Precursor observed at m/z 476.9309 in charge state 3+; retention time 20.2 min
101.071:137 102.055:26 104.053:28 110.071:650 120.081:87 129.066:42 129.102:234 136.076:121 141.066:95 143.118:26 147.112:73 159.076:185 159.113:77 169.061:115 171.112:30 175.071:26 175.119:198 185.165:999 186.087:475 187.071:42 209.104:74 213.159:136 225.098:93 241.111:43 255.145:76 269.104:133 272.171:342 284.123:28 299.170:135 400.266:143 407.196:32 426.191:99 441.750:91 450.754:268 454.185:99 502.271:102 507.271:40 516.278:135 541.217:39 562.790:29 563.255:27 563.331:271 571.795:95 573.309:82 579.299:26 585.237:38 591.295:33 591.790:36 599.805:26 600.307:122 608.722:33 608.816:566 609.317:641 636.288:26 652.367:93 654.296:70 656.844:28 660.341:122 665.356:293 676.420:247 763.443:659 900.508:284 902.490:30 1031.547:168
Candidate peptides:
- VLGQMHSLYKPR [confident, 99%]
Modified residues: none
Elemental formula: C64H105N19O16S
Theoretical neutral mass: 1427.7707 Da
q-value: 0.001
Neutral mass: 1427.771 Da
Fragment matches: 175.119 y1 | 272.171 y2 | 400.266 y3 | 563.331 y4 | 676.420 y5 | 763.443 y6 | 900.508 y7 | 450.754 y7 2+ | 1031.547 y8 | 516.278 y8 2+ | 608.816 y10 2+ | 665.356 y11 2+ | 213.159 b2 | 255.145 y2-NH3 | 441.750 y7-H2O 2+ | 507.271 y8-H2O 2+ | 571.795 y9-NH3 2+ | 599.805 y10-H2O 2+ | 600.307 y10-NH3 2+ | 656.844 y11-NH3 2+ | 185.165 a2 | 143.118 internal-LG-CO | 171.112 internal-LG | 186.087 internal-GQ | 225.098 internal-HS | 241.111 internal-MH-CO | 269.104 internal-MH | 299.170 internal-LGQ | 454.185 internal-GQMH | 101.071 immonium Q | 104.053 immonium M | 110.071 immonium H | 136.076 immonium Y | 609.317 y10 2+ 13C

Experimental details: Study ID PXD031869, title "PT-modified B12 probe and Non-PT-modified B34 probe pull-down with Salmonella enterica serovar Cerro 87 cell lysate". The sample was taken from Salmonella enterica subsp. enterica serovar Cerro. The sample: strain: Cerro 87; material: cell lysate pull-down; medium: LB; treatment: PT-modified DNA probe B12 pull-down. Cleaved with trypsin. Acquisition was done on Q Exactive.